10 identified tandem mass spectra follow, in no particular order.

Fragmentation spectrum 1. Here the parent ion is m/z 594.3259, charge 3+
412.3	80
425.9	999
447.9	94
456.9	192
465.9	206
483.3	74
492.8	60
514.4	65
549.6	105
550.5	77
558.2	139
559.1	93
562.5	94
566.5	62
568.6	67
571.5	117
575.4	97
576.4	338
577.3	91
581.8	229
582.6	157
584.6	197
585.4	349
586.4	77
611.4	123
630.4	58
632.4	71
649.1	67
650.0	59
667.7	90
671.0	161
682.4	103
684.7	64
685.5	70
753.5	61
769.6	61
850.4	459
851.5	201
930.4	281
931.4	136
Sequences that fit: {"VTKLEGGSSAPAAQAPAPK with an M+1 precursor": "highly likely"}
Mods: none
Chemical formula: C77H130N22O26
Monoisotopic mass: 1778.9527 Da
Annotated peaks:
y4: 412.3
y9²⁺: 425.9
b10-H2O²⁺: 456.9
b10²⁺: 465.9
y5: 483.3
b11²⁺: 514.4
b5: 571.5
b13-H2O²⁺ or y13²⁺: 576.4
b13²⁺: 585.4
y6: 611.4
y7: 682.4
b7: 685.5
y8: 753.5
y9: 850.4
y9 iso1: 851.5
b10: 930.4
b10 iso1: 931.4

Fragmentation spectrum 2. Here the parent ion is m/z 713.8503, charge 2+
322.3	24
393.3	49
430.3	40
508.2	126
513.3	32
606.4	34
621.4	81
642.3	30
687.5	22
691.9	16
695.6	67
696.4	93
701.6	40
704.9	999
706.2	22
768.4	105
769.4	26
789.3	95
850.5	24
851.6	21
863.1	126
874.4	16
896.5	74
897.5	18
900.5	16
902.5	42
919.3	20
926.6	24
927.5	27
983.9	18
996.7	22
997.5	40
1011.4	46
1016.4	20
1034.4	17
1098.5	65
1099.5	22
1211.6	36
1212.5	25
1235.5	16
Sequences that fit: {"QSLSDQFLDAFR": "almost certain"}
Mods: none
Chemical formula: C63H95N17O21
Monoisotopic mass: 1425.6888 Da
Mass error: -2.0 ppm
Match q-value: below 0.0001
Annotated peaks:
y2: 322.3
y3: 393.3
y4: 508.2
b5-H2O: 513.3
y10²⁺: 606.4
y5: 621.4
b6-NH3: 642.3
p-H2O²⁺: 704.9
y6: 768.4
y6 iso1: 769.4
b7-NH3: 789.3
y7: 896.5
y7 iso1: 897.5
b8-NH3: 902.5
y8: 1011.4
b9-H2O: 1016.4
b9: 1034.4
y9: 1098.5
y9 iso1: 1099.5
y10: 1211.6
y10 iso1: 1212.5

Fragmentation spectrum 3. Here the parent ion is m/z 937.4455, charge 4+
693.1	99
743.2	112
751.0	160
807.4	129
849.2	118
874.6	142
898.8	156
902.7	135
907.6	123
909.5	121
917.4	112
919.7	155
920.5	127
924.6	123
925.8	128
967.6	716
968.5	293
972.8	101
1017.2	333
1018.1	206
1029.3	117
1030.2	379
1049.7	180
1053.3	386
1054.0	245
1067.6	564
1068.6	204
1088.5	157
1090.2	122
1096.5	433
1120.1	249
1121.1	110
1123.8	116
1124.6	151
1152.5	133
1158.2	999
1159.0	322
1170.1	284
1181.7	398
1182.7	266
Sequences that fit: {"FQNAEAGNKPDNVDITVADFDGVLYHISNPNDEK": "highly likely"}
Mods: none
Chemical formula: C163H244N44O58
Monoisotopic mass: 3745.7496 Da
Mass error: +0.9 ppm
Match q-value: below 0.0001
Annotated peaks:
b14²⁺: 751.0
b15²⁺: 807.4
y15²⁺: 874.6
b17²⁺: 907.6
y17²⁺: 967.6
y18²⁺: 1017.2
y9 or y29³⁺: 1053.3
y19²⁺: 1067.6
y30³⁺: 1096.5
y32³⁺ or b32³⁺: 1158.2
y21²⁺: 1181.7

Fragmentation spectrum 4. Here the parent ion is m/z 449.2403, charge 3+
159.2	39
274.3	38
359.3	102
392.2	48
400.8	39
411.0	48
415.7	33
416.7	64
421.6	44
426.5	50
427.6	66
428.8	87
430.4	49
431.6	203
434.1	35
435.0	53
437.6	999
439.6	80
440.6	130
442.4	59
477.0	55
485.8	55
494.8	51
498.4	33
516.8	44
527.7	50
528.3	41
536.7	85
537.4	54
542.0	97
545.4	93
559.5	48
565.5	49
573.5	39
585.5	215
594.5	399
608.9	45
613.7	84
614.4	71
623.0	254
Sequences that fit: {"TGDLKGAGTNANVK": "highly likely"}
Mods: none
Chemical formula: C55H96N18O21
Monoisotopic mass: 1344.6997 Da
Mass error: -0.5 ppm
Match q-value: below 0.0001
Annotated peaks:
b2: 159.2
y11²⁺: 536.7
b12-H2O²⁺: 542.0
y5: 545.4
y12-H2O²⁺: 585.5
y12²⁺: 594.5
y13²⁺: 623.0

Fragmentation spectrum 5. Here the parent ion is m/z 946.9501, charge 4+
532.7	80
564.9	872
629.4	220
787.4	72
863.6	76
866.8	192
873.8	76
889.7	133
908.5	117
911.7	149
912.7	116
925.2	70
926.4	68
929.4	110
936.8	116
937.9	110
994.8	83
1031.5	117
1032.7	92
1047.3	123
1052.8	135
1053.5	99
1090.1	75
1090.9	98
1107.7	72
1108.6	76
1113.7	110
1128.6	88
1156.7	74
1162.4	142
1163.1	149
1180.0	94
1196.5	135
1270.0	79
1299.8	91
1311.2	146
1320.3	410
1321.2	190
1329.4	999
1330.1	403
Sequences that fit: {"EAVFENLDTGEKETFTYSMLHLTPPM(ox)SAPDELR": "highly likely"}
Mods: oxidation on M26
Chemical formula: C166H254N40O57S2
Monoisotopic mass: 3783.7648 Da
Mass error: +1.7 ppm
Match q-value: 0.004
Annotated peaks:
y10²⁺: 564.9
y5: 629.4
y7: 787.4
y9: 1031.5
y9 iso1: 1032.7
y29³⁺: 1113.7
y10: 1128.6
y20²⁺: 1162.4
b23-H2O²⁺: 1320.3
b23²⁺: 1329.4

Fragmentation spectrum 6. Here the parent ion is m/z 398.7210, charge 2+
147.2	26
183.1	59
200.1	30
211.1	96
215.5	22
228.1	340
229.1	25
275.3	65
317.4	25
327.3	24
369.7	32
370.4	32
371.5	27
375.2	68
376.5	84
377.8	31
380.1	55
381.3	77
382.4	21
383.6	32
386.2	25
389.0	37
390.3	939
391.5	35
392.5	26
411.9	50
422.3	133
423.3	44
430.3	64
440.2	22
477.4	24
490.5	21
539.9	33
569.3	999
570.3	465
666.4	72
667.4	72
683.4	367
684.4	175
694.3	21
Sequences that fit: {"INFFGAK": "almost certain"}
Mods: none
Chemical formula: C39H57N9O9
Monoisotopic mass: 795.4279 Da
Mass error: -0.6 ppm
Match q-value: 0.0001
Annotated peaks:
y1: 147.2
b2-NH3: 211.1
b2: 228.1
y3: 275.3
b3: 375.2
y4: 422.3
y4 iso1: 423.3
y5: 569.3
y5 iso1: 570.3
y6-NH3: 666.4
y6: 683.4
y6 iso1: 684.4

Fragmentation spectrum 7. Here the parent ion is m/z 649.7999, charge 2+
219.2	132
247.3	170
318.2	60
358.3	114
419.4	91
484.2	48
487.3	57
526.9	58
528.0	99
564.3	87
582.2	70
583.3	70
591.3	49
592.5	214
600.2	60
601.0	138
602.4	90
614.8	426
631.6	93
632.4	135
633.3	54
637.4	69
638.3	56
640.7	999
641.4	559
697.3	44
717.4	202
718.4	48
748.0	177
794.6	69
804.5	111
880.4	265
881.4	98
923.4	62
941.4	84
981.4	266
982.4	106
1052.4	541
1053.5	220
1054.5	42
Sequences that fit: {"VFATYDDEPNK": "almost certain"}
Mods: none
Chemical formula: C58H83N13O21
Monoisotopic mass: 1297.5826 Da
Mass error: +2.0 ppm
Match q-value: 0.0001
Annotated peaks:
a2: 219.2
b2: 247.3
b3: 318.2
y3: 358.3
b4: 419.4
y4: 487.3
y9²⁺: 526.9
b5-H2O: 564.3
b5: 582.2
y5: 602.4
p-H2O²⁺: 640.7
b6: 697.3
y6: 717.4
y6 iso1: 718.4
y7: 880.4
y7 iso1: 881.4
b8-H2O: 923.4
b8: 941.4
y8: 981.4
y8 iso1: 982.4
y9: 1052.4
y9 iso1: 1053.5

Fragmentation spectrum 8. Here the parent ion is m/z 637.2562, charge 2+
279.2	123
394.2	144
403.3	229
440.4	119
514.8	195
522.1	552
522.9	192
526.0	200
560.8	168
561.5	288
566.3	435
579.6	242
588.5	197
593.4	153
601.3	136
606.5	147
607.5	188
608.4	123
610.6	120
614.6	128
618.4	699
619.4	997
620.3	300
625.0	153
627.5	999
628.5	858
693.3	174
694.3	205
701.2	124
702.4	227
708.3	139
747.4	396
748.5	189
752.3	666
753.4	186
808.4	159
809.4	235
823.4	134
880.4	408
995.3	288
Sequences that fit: {"YDDGADAYNNR": "almost certain"}
Mods: none
Chemical formula: C52H72N16O22
Monoisotopic mass: 1272.5007 Da
Mass error: -2.2 ppm
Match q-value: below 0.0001
Annotated peaks:
b2: 279.2
b3: 394.2
y3: 403.3
b5: 522.1
y4: 566.3
b7: 708.3
y6: 752.3
y6 iso1: 753.4
y7: 823.4
y8: 880.4
y9: 995.3

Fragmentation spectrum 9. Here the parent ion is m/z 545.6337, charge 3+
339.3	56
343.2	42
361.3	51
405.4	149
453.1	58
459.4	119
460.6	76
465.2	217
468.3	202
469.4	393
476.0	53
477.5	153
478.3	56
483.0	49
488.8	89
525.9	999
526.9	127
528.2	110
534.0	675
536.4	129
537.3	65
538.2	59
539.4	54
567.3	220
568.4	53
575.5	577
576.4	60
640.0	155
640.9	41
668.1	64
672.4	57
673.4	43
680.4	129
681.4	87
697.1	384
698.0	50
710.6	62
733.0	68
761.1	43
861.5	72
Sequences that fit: {"EINEVLQAHLAEIR": "highly likely"}
Mods: none
Chemical formula: C71H119N21O23
Monoisotopic mass: 1633.8788 Da
Mass error: +0.3 ppm
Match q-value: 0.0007
Annotated peaks:
y7²⁺: 405.4
y12³⁺: 465.2
b4-H2O: 468.3
y8²⁺: 469.4
y9²⁺: 525.9
b5-H2O: 567.3
b5-H2O iso1: 568.4
y10²⁺: 575.5
y11²⁺: 640.0
b6-H2O: 680.4
y12²⁺: 697.1

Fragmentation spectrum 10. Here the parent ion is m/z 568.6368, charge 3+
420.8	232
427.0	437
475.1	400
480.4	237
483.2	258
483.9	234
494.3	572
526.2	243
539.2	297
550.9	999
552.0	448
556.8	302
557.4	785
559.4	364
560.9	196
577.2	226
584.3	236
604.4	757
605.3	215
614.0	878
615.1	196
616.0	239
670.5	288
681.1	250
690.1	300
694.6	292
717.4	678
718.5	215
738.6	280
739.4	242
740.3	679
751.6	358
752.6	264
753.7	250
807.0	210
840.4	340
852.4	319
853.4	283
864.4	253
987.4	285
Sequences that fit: {"LNDLQQQFLELQSK": "almost certain"}
Mods: none
Chemical formula: C75H122N20O25
Monoisotopic mass: 1702.8890 Da
Mass error: -0.3 ppm
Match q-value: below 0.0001
Annotated peaks:
b7²⁺: 420.8
b8²⁺: 494.3
b9²⁺: 550.9
y9²⁺: 560.9
b5: 584.3
y5: 604.4
y5 iso1: 605.3
y6: 717.4
y6 iso1: 718.5
b7: 840.4
y7: 864.4
b8: 987.4

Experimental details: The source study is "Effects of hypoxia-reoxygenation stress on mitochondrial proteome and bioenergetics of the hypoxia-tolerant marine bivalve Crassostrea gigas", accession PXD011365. Organism of origin: Magallana gigas. For digestion, trypsin was used. Expect fragment mass errors of up to 0.5 m/z.